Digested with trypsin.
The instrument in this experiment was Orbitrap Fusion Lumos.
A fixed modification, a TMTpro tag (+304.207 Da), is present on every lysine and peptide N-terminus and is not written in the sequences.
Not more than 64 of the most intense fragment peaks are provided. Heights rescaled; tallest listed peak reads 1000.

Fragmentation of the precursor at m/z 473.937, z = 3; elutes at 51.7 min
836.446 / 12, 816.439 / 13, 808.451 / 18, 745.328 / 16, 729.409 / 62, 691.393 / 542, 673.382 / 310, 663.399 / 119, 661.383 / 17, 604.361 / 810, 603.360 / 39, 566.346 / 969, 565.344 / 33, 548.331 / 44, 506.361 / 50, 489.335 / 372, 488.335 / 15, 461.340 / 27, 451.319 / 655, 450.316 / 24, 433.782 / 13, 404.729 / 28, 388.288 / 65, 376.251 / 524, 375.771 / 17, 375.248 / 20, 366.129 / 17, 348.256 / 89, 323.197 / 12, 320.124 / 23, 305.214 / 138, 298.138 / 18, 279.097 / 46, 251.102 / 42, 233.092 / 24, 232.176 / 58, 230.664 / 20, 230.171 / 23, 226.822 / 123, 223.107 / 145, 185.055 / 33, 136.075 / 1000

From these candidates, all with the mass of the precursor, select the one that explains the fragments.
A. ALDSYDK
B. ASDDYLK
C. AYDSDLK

A, that is, ALDSYDK.

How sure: 0.99
Peaks accounted for: y1 at 451.319, y2 at 566.346, y3 at 729.409, y4 at 816.439, b1 at 376.251, b2 at 489.335, b3 at 604.361, b4 at 691.393, y2-18 at 548.331, b4-18 at 673.382, b5-18 at 836.446, a1 at 348.256, a2 at 461.340, a4 at 663.399, int(SY-28) at 223.107, int(SY-18) at 233.092, int(SY) at 251.102, int(YD) at 279.097, int(DSY) at 366.129, immonium Y at 136.075, intact tag at 305.214